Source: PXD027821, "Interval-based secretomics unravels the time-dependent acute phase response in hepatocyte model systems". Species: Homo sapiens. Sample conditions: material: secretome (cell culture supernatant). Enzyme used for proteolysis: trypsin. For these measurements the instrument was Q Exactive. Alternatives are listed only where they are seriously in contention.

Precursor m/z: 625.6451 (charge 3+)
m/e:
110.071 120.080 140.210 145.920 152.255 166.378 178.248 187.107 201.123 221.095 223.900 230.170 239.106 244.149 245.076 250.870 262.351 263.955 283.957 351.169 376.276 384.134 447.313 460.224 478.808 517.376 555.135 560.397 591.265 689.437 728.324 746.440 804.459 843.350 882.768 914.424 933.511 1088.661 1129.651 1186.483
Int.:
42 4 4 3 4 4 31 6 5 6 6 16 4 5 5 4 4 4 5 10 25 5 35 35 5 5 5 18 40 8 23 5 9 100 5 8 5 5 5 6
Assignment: (tmt)-DDMHDVEDELAK(tmt) - secure, 99%
Modified residues: a TMT 6/10/11-plex tag on the N-terminus and a TMT 6/10/11-plex tag on K12
Chemical formula: C73[13C]8H129N17[15N]2O29S
Theoretical neutral mass: 1873.9133 Da
Share of listed intensity explained: 71%
From protein: Gamma-adducin (ADD3, Q9UEY8)
Residues: 633-644
Stretches of unproven order: D1-D2
Labelled peaks: y1 +K(tmt) at 376.28, y2 +A at 447.31, y3 +L at 560.40, y4 +E at 689.44, y5 +D at 804.46, y6 +E at 933.51, b2 +(tmt)-DD at 460.22, b3 +M at 591.27, b4 +H at 728.32, b5 +D at 843.35, b8 +VED at 1186.48, internal ED at 245.08, internal DMH at 384.13, imm. H at 110.07, intact tag at 230.17